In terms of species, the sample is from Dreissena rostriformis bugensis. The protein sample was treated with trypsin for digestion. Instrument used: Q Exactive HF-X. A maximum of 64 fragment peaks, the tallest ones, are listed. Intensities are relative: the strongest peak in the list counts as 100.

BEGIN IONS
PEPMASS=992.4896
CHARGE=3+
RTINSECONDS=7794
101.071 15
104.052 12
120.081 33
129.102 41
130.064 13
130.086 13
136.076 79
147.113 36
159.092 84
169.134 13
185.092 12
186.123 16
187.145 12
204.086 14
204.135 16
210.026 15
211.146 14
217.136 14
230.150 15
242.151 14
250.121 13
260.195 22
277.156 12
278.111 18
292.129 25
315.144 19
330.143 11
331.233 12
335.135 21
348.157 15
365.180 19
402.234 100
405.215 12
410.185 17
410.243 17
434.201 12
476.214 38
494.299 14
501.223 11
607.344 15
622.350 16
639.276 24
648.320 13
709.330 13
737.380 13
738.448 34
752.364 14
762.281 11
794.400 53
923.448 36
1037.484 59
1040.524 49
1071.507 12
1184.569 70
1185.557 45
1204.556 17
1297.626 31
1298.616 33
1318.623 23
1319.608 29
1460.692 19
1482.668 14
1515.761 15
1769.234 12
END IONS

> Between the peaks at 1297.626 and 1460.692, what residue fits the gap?
The two peaks differ by 163.066; this matches tyrosine (Y), residue mass 163.063.

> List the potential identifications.
TKYTIGYNVPSYQYLFNEGDQYALK (almost certain, 99%)

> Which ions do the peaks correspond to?
101.071 Q immonium | 120.081 F immonium | 129.102 y1-H2O | 130.086 y1-NH3 | 136.076 Y immonium | 147.113 y1 | 230.150 b2 | 260.195 y2 | 330.143 internal-PSY-H2O | 331.233 y3 | 335.135 internal-GYN | 348.157 internal-PSY | 405.215 b7-H2O²⁺ | 434.201 internal-GYNV | 476.214 internal-PSYQ | 494.299 y4 | 607.344 b5 | 622.350 y5 | 639.276 internal-PSYQY | 737.380 y6 | 752.364 internal-PSYQYL | 794.400 y7 | 923.448 y8 | 1037.484 y9 | 1040.524 b9 | 1184.569 y10 | 1297.626 y11 | 1460.692 y12 | 1515.761 b13

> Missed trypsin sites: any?
1 (after K2).

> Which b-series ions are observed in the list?
b2, b5, b9 and b13.

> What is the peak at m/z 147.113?
The ion observed at m/z 147.113 is y1. It represents the last residue (K), charge 1+.